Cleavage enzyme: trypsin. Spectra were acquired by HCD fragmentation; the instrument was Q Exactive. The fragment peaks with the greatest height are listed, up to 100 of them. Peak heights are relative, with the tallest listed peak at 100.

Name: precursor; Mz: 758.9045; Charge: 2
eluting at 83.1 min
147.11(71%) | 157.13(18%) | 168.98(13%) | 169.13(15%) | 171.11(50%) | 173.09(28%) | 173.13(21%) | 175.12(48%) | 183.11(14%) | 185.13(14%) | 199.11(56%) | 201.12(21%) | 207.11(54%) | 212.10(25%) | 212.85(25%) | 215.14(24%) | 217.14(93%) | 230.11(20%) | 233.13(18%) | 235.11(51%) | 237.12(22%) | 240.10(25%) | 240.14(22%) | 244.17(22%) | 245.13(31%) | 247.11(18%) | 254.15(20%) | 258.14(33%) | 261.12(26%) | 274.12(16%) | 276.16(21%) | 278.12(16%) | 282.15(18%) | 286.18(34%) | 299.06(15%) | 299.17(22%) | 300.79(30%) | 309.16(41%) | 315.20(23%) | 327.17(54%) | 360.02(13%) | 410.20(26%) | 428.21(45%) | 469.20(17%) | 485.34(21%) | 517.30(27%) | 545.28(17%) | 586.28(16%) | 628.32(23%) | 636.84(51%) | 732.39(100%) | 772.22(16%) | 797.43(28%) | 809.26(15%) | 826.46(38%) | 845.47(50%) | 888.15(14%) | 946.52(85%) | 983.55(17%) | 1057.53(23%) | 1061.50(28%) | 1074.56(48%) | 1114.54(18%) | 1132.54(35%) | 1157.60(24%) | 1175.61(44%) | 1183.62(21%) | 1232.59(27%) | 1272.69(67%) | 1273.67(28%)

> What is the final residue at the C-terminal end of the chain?
Lysine [K].

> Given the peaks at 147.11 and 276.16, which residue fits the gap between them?
Spacing 129.05 -> glutamate (E), residue mass 129.04.

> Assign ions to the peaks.
y1	147.11
a2	217.14
b2	245.13
y2-H2O	258.14
y2	276.16
int(PTQ-H2O)	309.16
int(PTQ)	327.17
int(PTQT)	428.21
y5	517.30
y12 2+	636.84
y7	732.39
y8	845.47
y9	946.52
b10	1057.53
y12	1272.69

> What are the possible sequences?
1. MLPTQTISQGAIEK (prob. 99%)

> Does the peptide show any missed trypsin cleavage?
No missed sites.